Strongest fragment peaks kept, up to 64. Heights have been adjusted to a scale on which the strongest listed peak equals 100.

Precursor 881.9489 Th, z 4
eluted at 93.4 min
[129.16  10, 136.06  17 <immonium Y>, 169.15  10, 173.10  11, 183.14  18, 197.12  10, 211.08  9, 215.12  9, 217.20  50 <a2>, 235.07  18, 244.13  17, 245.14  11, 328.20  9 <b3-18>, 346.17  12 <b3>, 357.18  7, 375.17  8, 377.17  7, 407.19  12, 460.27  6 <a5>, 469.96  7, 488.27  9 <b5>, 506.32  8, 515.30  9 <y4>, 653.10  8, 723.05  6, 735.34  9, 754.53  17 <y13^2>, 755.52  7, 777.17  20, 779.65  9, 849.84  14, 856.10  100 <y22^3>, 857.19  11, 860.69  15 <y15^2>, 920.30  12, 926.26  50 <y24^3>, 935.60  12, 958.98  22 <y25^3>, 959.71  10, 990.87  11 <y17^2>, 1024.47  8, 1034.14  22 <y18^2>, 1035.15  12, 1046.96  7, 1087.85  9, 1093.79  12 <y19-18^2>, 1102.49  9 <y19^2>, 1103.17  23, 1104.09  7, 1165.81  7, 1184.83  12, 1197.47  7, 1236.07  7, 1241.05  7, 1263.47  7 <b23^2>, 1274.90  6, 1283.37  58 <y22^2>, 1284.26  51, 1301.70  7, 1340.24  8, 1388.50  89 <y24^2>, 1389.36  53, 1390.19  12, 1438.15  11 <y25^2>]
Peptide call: MITAAYVPLPTYHSLFPDSMTSTQPLFPSRR, strong, 90%
Chemical formula: C161H246N40O45S2; Calculated monoisotopic mass: 3523.7632 Da; Cleavages seen: 12 of 30; Observed mass: 3523.766 Da

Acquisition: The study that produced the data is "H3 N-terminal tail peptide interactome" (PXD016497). Species of origin: Xenopus laevis. Streptavidin beads carrying biotinylated H3.3 tail peptides incubated with interphase or mitotic egg extracts, washed, on-bead trypsin/LysC digestion, C18 StageTip desalting; RSLCnano nanoLC coupled to an Orbitrap Fusion Tribrid; Sequest HF search (Proteome Discoverer). Recorded for this sample: material: egg extract; extract: biotinylated H3.3 N-terminal tail peptide pull-down, streptavidin beads. Digested with trypsin. The fragmentation method was HCD. Fragment m/z values are accurate only to about 0.5.